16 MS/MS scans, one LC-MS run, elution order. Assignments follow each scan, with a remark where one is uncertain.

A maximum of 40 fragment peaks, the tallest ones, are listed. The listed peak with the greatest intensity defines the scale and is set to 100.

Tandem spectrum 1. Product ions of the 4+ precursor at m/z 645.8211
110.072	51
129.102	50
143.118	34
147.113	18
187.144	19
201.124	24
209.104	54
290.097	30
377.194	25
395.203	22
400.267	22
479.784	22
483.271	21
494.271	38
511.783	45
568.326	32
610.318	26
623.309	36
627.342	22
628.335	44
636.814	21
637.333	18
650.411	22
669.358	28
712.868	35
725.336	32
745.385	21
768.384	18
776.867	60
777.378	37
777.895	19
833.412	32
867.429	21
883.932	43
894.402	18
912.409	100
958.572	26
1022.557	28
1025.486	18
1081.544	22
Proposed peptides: {"AHSVVESSDIESSDIGPM(+15.99)AHIRPK as its M+2 isotope": "high, 99%"}
Elemental formula: C108H176N32O39S
Calculated mass: 2577.2493 Da
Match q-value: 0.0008
Protein: Bifunctional protein GlmU (glmU, A0ABN0BD29)
Protein positions: 305-328
Residues the ladder does not order: A1-H2, S3-V4, S7-D9, S13-D14, P17-A19, H20-I21, R22-P23
Peak identities: 147.113 = y_1 | 400.267 = y_3 | 650.411 = y_5 | 483.271 = y_8++ | 1022.557 = y_9 | 511.783 = y_9++ | 568.326 = y_10++ | 669.358 = y_12++ | 712.868 = y_13++ | 777.378 = y_14++ | 209.104 = b_2 | 395.203 = b_4 | 494.271 = b_5 | 623.309 = b_6 | 912.409 = b_9 | 1025.486 = b_10 | 129.102 = y_1-H2O | 479.784 = y_9-CH4SO++ | 768.384 = y_14-H2O++ | 377.194 = b_4-H2O | 894.402 = b_9-H2O | 290.097 = internal SSD | 110.072 = imm. H

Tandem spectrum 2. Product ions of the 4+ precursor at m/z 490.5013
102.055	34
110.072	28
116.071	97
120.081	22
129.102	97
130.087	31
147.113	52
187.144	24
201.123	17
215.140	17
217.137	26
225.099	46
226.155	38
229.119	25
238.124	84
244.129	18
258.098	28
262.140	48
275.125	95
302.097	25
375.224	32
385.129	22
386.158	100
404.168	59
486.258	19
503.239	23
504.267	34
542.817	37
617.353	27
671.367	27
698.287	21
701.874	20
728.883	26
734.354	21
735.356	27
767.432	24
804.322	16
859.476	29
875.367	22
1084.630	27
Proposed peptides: {"HHEVN(+0.98)GEAPKELLELDK": "high, 98%"}
Elemental formula: C85H135N23O30
Calculated mass: 1957.9745 Da
Precursor error: +0.8 ppm
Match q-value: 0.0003
Residues the ladder does not order: G6-E7, P9-K10, E11-L12
Peak identities: 147.113 = y_1 | 262.140 = y_2 | 375.224 = y_3 | 504.267 = y_4 | 617.353 = y_5 | 859.476 = y_7 | 1084.630 = y_9 | 542.817 = y_9++ | 671.367 = y_12++ | 728.883 = y_13++ | 486.258 = y_13+++ | 275.125 = b_2 | 404.168 = b_3 | 503.239 = b_4 | 804.322 = b_7 | 875.367 = b_8 | 129.102 = y_1-H2O | 130.087 = y_1-NH3 | 244.129 = y_2-H2O | 386.158 = b_3-H2O | 201.123 = internal EV-CO | 226.155 = internal PK | 229.119 = internal EV | 302.097 = internal N(+0.98)GE | 102.055 = imm. E | 110.072 = imm. H

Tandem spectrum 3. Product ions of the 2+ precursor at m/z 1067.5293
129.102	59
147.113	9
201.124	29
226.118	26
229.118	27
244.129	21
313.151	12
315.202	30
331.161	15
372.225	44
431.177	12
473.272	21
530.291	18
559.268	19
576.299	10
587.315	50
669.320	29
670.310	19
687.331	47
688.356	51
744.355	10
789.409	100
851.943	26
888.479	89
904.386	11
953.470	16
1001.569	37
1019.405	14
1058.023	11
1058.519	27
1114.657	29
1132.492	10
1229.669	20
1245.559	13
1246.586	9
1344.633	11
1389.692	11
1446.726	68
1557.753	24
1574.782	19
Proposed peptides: {"DLSDKQGC(+57.02)DLIVTTGGTGPAK as its M+1 isotope": "high, 99%"}
Elemental formula: C88H149N25O34S
Calculated mass: 2132.0419 Da
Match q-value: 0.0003
Residues the ladder does not order: D1-L2, S3-D4, P19-A20
Peak identities: 147.113 = y_1 | 315.202 = y_3 | 372.225 = y_4 | 473.272 = y_5 | 530.291 = y_6 | 587.315 = y_7 | 688.356 = y_8 | 789.409 = y_9 | 888.479 = y_10 | 1001.569 = y_11 | 1114.657 = y_12 | 1229.669 = y_13 | 1389.692 = y_14 | 1446.726 = y_15 | 1574.782 = y_16 | 851.943 = y_17++ | 229.118 = b_2 | 431.177 = b_4 | 559.268 = b_5 | 687.331 = b_6 | 744.355 = b_7 | 904.386 = b_8 | 1019.405 = b_9 | 1132.492 = b_10 | 1344.633 = b_12 | 129.102 = y_1-H2O | 1557.753 = y_16-NH3 | 669.320 = b_6-H2O | 670.310 = b_6-NH3 | 201.124 = a_2 | 1058.023 = precursor-H2O++ | 1058.519 = precursor-NH3++ | 226.118 = internal GPA | 244.129 = internal DK | 313.151 = internal GTGP | 331.161 = internal SDK

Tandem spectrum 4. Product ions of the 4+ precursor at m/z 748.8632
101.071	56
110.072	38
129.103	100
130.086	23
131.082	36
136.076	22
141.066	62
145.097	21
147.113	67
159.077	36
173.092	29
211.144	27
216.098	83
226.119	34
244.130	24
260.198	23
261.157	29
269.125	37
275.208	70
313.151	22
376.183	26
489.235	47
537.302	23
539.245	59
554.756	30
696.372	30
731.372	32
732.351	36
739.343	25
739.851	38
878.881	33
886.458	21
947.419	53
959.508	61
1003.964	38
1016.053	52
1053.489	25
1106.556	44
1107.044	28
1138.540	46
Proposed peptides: {"GTQSATAVGLVLHGAGQHTNYEM(+15.99)DFDKK as its M+1 isotope": "fairly high, 90%"}
Elemental formula: C128H199N37O44S
Calculated mass: 2990.4192 Da
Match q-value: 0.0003
Protein: Cell division protein FtsA (ftsA, A0ABN0B8A8)
Protein positions: 368-395
Residues the ladder does not order: G1-T2, Q3-V8, G9-L10, G14-D24, F25-D26
Peak identities: 147.113 = y_1 | 275.208 = y_2 | 537.302 = y_4 | 878.881 = y_15++ | 947.419 = y_16++ | 1003.964 = y_17++ | 1053.489 = y_18++ | 1138.540 = y_20++ | 159.077 = b_2 | 886.458 = b_10 | 129.103 = y_1-H2O | 130.086 = y_1-NH3 | 141.066 = b_2-H2O | 269.125 = b_3-H2O | 131.082 = a_2 | 226.119 = internal ATA-H2O | 244.130 = internal ATA | 101.071 = imm. Q | 110.072 = imm. H | 136.076 = imm. Y

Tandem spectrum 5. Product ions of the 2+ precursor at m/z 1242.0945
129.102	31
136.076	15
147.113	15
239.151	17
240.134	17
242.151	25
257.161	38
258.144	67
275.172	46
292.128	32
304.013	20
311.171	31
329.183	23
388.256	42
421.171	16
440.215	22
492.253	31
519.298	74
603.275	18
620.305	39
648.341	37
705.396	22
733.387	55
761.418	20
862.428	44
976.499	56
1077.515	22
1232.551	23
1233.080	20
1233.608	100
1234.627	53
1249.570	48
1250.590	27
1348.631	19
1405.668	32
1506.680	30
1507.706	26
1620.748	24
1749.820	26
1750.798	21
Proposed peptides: {"KAEYQIENTGN(+0.98)GAESQLEMIQK as its M+1 isotope": "fairly high, 90%"}
Elemental formula: C104H168N28O40S
Calculated mass: 2481.1693 Da
Protein: N-acetylneuraminate synthase (neuB, A0AAI8MNA6)
Protein positions: 53-74
Residues the ladder does not order: K1-E3, N8-T9, G12-E14, S15-Q16
Peak identities: 147.113 = y_1 | 275.172 = y_2 | 388.256 = y_3 | 519.298 = y_4 | 648.341 = y_5 | 761.418 = y_6 | 976.499 = y_8 | 1233.608 = y_11 | 1348.631 = y_12 | 1405.668 = y_13 | 1620.748 = y_15 | 1749.820 = y_16 | 329.183 = b_3 | 492.253 = b_4 | 620.305 = b_5 | 733.387 = b_6 | 862.428 = b_7 | 1077.515 = b_9 | 1249.570 = b_11 | 1506.680 = b_14 | 129.102 = y_1-H2O | 257.161 = y_2-H2O | 258.144 = y_2-NH3 | 311.171 = b_3-H2O | 603.275 = b_5-NH3 | 1232.551 = b_11-NH3 | 705.396 = a_6 | 1233.080 = precursor-NH3++ | 242.151 = internal QI | 292.128 = internal YQ | 421.171 = internal EYQ | 136.076 = imm. Y

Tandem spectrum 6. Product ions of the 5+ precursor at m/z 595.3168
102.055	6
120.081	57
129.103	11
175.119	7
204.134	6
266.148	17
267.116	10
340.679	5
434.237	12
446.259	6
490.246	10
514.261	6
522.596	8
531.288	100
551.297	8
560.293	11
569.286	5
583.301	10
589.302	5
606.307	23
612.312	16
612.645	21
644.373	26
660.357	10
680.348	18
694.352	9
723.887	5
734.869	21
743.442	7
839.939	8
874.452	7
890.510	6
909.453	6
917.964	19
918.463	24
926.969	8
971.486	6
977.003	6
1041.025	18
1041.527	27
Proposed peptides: {"REEHKPPTLHQDPLSSVEFVLPSTAR as its M+2 isotope": "high, 99%"}
Elemental formula: C131H208N38O41
Calculated mass: 2969.5359 Da
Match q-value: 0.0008
Residues the ladder does not order: R1-K5, T8-D12, V17-E18, S23-A25
Peak identities: 175.119 = y_1 | 434.237 = y_4 | 531.288 = y_5 | 266.148 = y_5++ | 644.373 = y_6 | 743.442 = y_7 | 890.510 = y_8 | 680.348 = b_5 | 340.679 = b_5++ | 874.452 = b_7 | 734.869 = b_12++ | 490.246 = b_12+++ | 522.596 = b_13+++ | 839.939 = b_14++ | 560.293 = b_14+++ | 589.302 = b_15+++ | 926.969 = b_16++ | 1041.025 = b_18++ | 694.352 = b_18+++ | 514.261 = y_5-NH3 | 551.297 = y_10-NH3++ | 917.964 = b_16-H2O++ | 918.463 = b_16-NH3++ | 102.055 = imm. E | 120.081 = imm. F | 1041.527 = b_18++ isotope

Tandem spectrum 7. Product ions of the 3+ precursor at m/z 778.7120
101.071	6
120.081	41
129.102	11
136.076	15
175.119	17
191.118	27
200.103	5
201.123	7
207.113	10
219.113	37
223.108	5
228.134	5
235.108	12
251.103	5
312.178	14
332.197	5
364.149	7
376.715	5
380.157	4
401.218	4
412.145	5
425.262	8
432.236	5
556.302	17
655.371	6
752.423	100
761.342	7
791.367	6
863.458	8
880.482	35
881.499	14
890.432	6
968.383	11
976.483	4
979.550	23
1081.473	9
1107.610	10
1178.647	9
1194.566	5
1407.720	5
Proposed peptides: {"FALSYTDENN(+0.98)AQVQPVMIHR": "low, 50%", "FALSYTDEN(+0.98)NAQVQPVMIHR": "low, 45%"}
The doubt is over which residue is modified.
Protein: Threonine--tRNA ligase (thrS, A0AAI8QHB7)
Protein positions: 459-478
Peak identities for the first candidate: 175.119 = y_1 | 312.178 = y_2 | 425.262 = y_3 | 556.302 = y_4 | 655.371 = y_5 | 752.423 = y_6 | 376.715 = y_6++ | 880.482 = y_7 | 979.550 = y_8 | 1107.610 = y_9 | 1178.647 = y_10 | 1407.720 = y_12 | 219.113 = b_2 | 332.197 = b_3 | 863.458 = y_7-NH3 | 432.236 = y_7-NH3++ | 401.218 = b_4-H2O | 191.118 = a_2 | 200.103 = internal AQ | 201.123 = internal LS | 223.108 = internal SY-CO | 228.134 = internal QV | 251.103 = internal SY | 101.071 = imm. Q | 120.081 = imm. F | 136.076 = imm. Y

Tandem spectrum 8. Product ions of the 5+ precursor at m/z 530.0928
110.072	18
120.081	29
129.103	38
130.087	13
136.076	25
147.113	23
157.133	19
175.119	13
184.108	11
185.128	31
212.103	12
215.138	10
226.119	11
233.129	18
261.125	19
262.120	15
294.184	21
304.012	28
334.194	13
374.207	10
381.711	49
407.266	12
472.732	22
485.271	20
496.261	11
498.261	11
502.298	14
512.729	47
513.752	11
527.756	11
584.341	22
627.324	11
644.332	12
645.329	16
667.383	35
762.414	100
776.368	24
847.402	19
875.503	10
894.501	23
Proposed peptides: {"DKIAGVIITHAHEDHIGAVPYLFK as its M+2 isotope": "fairly high, 90%"}
Elemental formula: C123H190N32O33
Calculated mass: 2643.4173 Da
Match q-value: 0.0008
Protein: Ribonuclease J (rnj, A0AAI8MQ03)
Protein positions: 223-246
Residues the ladder does not order: D1-G5, I7-I16, G17-V19, P20-Y21
Peak identities: 147.113 = y_1 | 294.184 = y_2 | 407.266 = y_3 | 667.383 = y_5 | 334.194 = y_5++ | 894.501 = y_8 | 485.271 = b_5 | 584.341 = b_6 | 129.103 = y_1-H2O | 130.087 = y_1-NH3 | 226.119 = b_2-H2O | 374.207 = internal PYL | 110.072 = imm. H | 120.081 = imm. F | 136.076 = imm. Y

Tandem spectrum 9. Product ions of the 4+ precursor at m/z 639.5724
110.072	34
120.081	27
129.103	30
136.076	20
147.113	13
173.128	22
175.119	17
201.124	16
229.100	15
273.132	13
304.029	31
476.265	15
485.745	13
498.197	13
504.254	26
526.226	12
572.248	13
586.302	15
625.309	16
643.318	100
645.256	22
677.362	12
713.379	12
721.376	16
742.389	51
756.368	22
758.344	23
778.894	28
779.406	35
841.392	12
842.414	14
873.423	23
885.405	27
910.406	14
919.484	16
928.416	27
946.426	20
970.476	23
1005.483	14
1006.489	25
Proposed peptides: {"AESHFALEIDNASHLLELC(+57.02)EKK as its M+1 isotope": "fairly high, 90%"}
Elemental formula: C111H176N30O37S
Calculated mass: 2553.2533 Da
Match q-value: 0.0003
Protein: L-serine dehydratase (HCBAA847_0685, A0AAI8MLT2)
Protein positions: 164-185
Residues the ladder does not order: A1-F5, A6-L7, N11-L15, L16-E17, L18-K21
Peak identities: 147.113 = y_1 | 677.362 = y_5 | 919.484 = y_7 | 721.376 = y_12++ | 778.894 = y_13++ | 572.248 = b_5 | 756.368 = b_7 | 885.405 = b_8 | 129.103 = y_1-H2O | 110.072 = imm. H | 120.081 = imm. F

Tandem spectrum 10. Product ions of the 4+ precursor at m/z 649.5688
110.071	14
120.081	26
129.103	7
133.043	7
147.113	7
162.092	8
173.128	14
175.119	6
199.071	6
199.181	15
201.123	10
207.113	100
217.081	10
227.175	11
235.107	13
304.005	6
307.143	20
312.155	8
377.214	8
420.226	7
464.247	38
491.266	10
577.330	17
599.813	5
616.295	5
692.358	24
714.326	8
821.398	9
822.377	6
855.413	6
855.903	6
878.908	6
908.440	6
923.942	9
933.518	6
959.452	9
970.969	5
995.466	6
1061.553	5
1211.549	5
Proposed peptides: {"SFESILAHMNEHHQSELIALC(+57.02)K as its M+1 isotope": "high, 99%"}
Elemental formula: C112H176N32O35S2
Calculated mass: 2593.2417 Da
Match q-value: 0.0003
Residues the ladder does not order: S1-F2, E3-L6, M9-H12, S15-I18
Peak identities: 147.113 = y_1 | 307.143 = y_2 | 420.226 = y_3 | 491.266 = y_4 | 933.518 = y_8 | 1061.553 = y_9 | 599.813 = y_10++ | 855.413 = y_14++ | 923.942 = y_15++ | 616.295 = y_15+++ | 959.452 = y_16++ | 235.107 = b_2 | 129.103 = y_1-H2O | 822.377 = b_14-H2O++ | 207.113 = a_2 | 173.128 = internal SI-CO | 199.071 = internal ES-H2O | 199.181 = internal IL-CO | 201.123 = internal SI | 217.081 = internal ES | 227.175 = internal IL | 110.071 = imm. H | 120.081 = imm. F | 133.043 = imm. C(cam)

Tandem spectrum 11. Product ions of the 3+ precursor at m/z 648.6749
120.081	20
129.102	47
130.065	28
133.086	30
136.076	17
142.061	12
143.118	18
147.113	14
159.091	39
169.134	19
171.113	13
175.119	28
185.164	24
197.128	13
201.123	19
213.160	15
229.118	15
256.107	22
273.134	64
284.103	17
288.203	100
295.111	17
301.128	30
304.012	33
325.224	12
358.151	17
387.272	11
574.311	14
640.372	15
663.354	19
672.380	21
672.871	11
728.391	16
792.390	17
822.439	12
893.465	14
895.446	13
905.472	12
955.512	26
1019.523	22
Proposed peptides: {"NWGIEPVKNIELM(+15.99)DIR as its M+1 isotope": "high, 99%"}
Elemental formula: C86H139N23O26S
Calculated mass: 1941.9982 Da
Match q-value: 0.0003
Residues the ladder does not order: N1-W2, I4-E5, P6-V7, L12-D14
Peak identities: 175.119 = y_1 | 288.203 = y_2 | 663.354 = y_5 | 792.390 = y_6 | 905.472 = y_7 | 1019.523 = y_8 | 574.311 = y_9++ | 672.380 = y_11++ | 301.128 = b_2 | 358.151 = b_3 | 640.372 = y_11-CH4SO++ | 728.391 = y_12-NH3++ | 284.103 = b_2-NH3 | 273.134 = a_2 | 143.118 = internal GI-CO | 169.134 = internal PV-CO | 171.113 = internal GI | 197.128 = internal PV | 201.123 = internal DI-CO | 229.118 = internal DI | 325.224 = internal PVK | 159.091 = imm. W

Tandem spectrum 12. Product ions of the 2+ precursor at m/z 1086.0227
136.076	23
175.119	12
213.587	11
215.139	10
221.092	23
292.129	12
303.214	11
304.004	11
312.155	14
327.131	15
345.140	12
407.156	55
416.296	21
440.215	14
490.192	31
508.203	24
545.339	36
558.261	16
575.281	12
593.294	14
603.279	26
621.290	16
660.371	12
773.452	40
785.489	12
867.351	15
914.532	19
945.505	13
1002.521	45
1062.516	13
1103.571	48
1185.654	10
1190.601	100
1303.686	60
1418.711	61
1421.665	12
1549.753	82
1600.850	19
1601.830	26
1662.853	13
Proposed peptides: {"YGADTIMDLSTGGDLDEIRK as its M+1 isotope": "high, 99%"}
Elemental formula: C91H148N24O35S
Calculated mass: 2169.0260 Da
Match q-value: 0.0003
Protein: Phosphomethylpyrimidine synthase (thiC, A0AAI8MNZ5)
Protein positions: 108-127
Residues the ladder does not order: Y1-G2, G13-D14, R19-K20
Peak identities: 303.214 = y_2 | 416.296 = y_3 | 545.339 = y_4 | 660.371 = y_5 | 773.452 = y_6 | 945.505 = y_8 | 1002.521 = y_9 | 1103.571 = y_10 | 1190.601 = y_11 | 1303.686 = y_12 | 1418.711 = y_13 | 1549.753 = y_14 | 221.092 = b_2 | 292.129 = b_3 | 407.156 = b_4 | 508.203 = b_5 | 621.290 = b_6 | 867.351 = b_8 | 490.192 = b_5-H2O | 603.279 = b_6-H2O | 593.294 = a_6 | 215.139 = internal TI | 345.140 = internal GADT | 136.076 = imm. Y

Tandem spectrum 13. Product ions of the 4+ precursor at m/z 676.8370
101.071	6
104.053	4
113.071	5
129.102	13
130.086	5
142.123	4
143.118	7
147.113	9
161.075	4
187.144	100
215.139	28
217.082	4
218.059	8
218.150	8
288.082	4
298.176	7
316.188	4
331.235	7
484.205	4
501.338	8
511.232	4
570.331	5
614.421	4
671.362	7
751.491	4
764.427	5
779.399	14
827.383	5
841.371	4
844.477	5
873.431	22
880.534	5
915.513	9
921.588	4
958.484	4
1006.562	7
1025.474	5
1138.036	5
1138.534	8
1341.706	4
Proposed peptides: {"TLTIEDN(+0.98)GIGMSESDMKEHLGIIAK as its M+1 isotope": "fairly high, 90%"}
Elemental formula: C114H191N29O42S2
Calculated mass: 2702.3143 Da
Protein: Chaperone protein HtpG (htpG, A0AAI8MM16)
Protein positions: 73-97
Residues the ladder does not order: T1-L2, E5-I9, G10-M11, S12-E13, S14-D15, M16-K17, G21-I22
Peak identities: 147.113 = y_1 | 218.150 = y_2 | 331.235 = y_3 | 501.338 = y_5 | 614.421 = y_6 | 751.491 = y_7 | 880.534 = y_8 | 570.331 = y_10++ | 1341.706 = y_12 | 671.362 = y_12++ | 779.399 = y_14++ | 873.431 = y_16++ | 1138.036 = y_21++ | 215.139 = b_2 | 316.188 = b_3 | 958.484 = b_9 | 129.102 = y_1-H2O | 130.086 = y_1-NH3 | 298.176 = b_3-H2O | 827.383 = b_8-H2O | 187.144 = a_2 | 217.082 = internal SE | 288.082 = internal DN(+0.98)G | 104.053 = imm. M | 1138.534 = y_21++ isotope

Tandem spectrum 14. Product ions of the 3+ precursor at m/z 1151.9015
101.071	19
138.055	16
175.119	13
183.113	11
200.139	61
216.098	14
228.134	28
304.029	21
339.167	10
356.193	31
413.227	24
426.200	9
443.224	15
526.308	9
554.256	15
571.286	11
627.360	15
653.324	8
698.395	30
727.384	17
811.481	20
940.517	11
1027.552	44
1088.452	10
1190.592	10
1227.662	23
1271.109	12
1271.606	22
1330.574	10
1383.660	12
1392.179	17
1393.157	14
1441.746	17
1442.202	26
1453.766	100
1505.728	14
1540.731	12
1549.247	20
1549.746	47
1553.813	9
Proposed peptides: {"NLQSGAVEITAQNHNYC(+57.02)VPESISEIATITHR as its M+1 isotope": "high, 98%"}
Elemental formula: C146H234N44O51S
Calculated mass: 3451.6790 Da
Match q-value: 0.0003
Protein: Carbamoyl phosphate synthase small chain (carA, A0AAI8MKJ3)
Protein positions: 302-332
Residues the ladder does not order: N1-L2, G5-A6, E8-I9, T10-V18, P19-E20, S21-I22, T29-H30
Peak identities: 175.119 = y_1 | 413.227 = y_3 | 526.308 = y_4 | 627.360 = y_5 | 698.395 = y_6 | 811.481 = y_7 | 940.517 = y_8 | 1027.552 = y_9 | 1227.662 = y_11 | 1453.766 = y_13 | 727.384 = y_13++ | 1271.109 = y_22++ | 1392.179 = y_24++ | 1505.728 = y_27++ | 1549.247 = y_28++ | 228.134 = b_2 | 356.193 = b_3 | 443.224 = b_4 | 571.286 = b_6 | 1383.660 = y_24-NH3++ | 1540.731 = y_28-NH3++ | 339.167 = b_3-NH3 | 426.200 = b_4-NH3 | 554.256 = b_6-NH3 | 653.324 = b_7-NH3 | 200.139 = a_2 | 216.098 = internal QS | 101.071 = imm. Q | 1271.606 = y_22++ isotope | 1549.746 = y_28++ isotope

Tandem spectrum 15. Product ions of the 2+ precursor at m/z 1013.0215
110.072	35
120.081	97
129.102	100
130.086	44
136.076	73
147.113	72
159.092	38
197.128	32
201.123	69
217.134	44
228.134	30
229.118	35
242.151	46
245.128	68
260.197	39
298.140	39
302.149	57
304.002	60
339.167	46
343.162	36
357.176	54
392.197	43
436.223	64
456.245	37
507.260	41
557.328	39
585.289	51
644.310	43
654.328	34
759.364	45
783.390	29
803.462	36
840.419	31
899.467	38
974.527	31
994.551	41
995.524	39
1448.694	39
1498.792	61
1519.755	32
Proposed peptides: {"FPFLAHNMTIDINSYIK as its M+1 isotope": "fairly high, 90%"}
Elemental formula: C95H142N22O25S
Calculated mass: 2023.0237 Da
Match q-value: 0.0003
Protein: Tol-Pal system beta propeller repeat protein TolB (tolB, A0AAI8MJC0)
Protein positions: 128-144
Residues the ladder does not order: F1-P2, A5-D11, I12-Y15
Peak identities: 147.113 = y_1 | 260.197 = y_2 | 1519.755 = y_13 | 245.128 = b_2 | 392.197 = b_3 | 644.310 = b_11++ | 129.102 = y_1-H2O | 130.086 = y_1-NH3 | 217.134 = a_2 | 343.162 = internal DIN | 456.245 = internal IDIN | 110.072 = imm. H | 120.081 = imm. F | 136.076 = imm. Y

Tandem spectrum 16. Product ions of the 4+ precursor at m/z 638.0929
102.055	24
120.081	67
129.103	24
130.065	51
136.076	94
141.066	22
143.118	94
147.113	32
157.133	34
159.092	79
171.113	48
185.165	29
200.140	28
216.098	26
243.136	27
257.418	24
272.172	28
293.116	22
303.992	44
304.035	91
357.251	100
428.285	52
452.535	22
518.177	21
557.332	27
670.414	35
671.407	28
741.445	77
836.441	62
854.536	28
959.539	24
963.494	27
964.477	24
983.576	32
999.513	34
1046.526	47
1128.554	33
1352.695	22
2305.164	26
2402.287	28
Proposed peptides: {"AVADLHENLTWSQVEIALEAPLK as its M+2 isotope": "fairly high, 90%"}
Elemental formula: C115H183N29O36
Calculated mass: 2546.3381 Da
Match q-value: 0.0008
Protein: YceI-like domain protein (HCBAA847_2166, A0AAI8MQV1)
Protein positions: 164-186
Residues the ladder does not order: A1-V2, A3-L9, T10-V14, P21-L22
Peak identities: 147.113 = y_1 | 357.251 = y_3 | 428.285 = y_4 | 557.332 = y_5 | 670.414 = y_6 | 741.445 = y_7 | 854.536 = y_8 | 983.576 = y_9 | 171.113 = b_2 | 963.494 = b_9 | 129.103 = y_1-H2O | 1046.526 = b_10-H2O | 143.118 = a_2 | 216.098 = internal SQ | 243.136 = internal EI | 102.055 = imm. E | 159.092 = imm. W

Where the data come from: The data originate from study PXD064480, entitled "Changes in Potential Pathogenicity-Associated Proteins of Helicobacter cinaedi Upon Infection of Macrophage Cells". The sample was prepared from Helicobacter cinaedi CCUG 18818 = ATCC BAA-847. Recorded for this sample: strain: ATCC BAA-847. Peptides were produced with trypsin as the protease. The instrument was Q Exactive HF.